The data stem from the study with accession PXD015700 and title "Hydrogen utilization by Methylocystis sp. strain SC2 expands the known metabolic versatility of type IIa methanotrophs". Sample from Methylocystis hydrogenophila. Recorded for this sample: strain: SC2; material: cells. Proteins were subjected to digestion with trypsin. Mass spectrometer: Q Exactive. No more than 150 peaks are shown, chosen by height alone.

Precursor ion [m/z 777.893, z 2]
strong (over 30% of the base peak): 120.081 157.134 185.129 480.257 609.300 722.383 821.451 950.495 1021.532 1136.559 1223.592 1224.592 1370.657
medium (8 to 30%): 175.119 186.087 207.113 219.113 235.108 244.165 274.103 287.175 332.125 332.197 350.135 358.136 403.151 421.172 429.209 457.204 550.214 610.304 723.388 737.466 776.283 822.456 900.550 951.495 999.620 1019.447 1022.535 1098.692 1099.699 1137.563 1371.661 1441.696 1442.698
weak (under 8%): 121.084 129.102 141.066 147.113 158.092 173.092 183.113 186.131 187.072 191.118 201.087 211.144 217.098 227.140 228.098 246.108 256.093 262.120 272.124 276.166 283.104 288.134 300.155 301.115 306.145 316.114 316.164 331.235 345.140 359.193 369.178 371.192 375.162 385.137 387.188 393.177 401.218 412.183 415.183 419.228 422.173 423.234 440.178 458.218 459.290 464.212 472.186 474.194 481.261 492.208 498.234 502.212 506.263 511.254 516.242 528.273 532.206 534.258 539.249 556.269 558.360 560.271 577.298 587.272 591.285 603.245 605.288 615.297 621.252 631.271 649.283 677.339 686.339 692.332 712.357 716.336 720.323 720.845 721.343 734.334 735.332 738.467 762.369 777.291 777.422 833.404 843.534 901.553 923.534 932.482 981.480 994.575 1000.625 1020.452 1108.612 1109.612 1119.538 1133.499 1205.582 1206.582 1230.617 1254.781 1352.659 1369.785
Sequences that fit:
1) VAFTDAEVIEGFTR (99%)
Molecular formula: C70H107N17O23
Explained intensity: 46%
Backbone bonds with an ion: 10 of 13
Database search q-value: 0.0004
Measured neutral mass: 1553.771 Da
Order not fixed by the main ion series: V1-T4
Annotation: 120.081 is F immonium, 121.084 is F immonium M+1, 158.092 is y(1)-NH3, 173.092 is int(AE-CO), 175.119 is y(1), 187.072 is int(DA), 191.118 is int(AF-CO), 201.087 is int(AE), 219.113 is int(AF), 276.166 is y(2), 288.134 is int(GFT-H2O), 300.155 is int(AEV), 306.145 is int(GFT), 316.114 is int(DAE), 401.218 is b(4)-H2O, 415.183 is int(DAEV), 419.228 is b(4), 423.234 is y(3), 480.257 is y(4), 481.261 is y(4) M+1, 506.263 is a(5), 516.242 is b(5)-H2O, 534.258 is b(5), 560.271 is y(10)-NH3++, 577.298 is a(6), 591.285 is y(5)-H2O, 605.288 is b(6), 609.300 is y(5), 610.304 is y(5) M+1, 722.383 is y(6), 723.388 is y(6) M+1, 734.334 is b(7), 735.332 is b(7) M+1, 821.451 is y(7), 822.456 is y(7) M+1, 833.404 is b(8), 932.482 is y(8)-H2O, 950.495 is y(8), 951.495 is y(8) M+1, 1021.532 is y(9), 1022.535 is y(9) M+1, 1119.538 is y(10)-NH3, 1136.559 is y(10), 1137.563 is y(10) M+1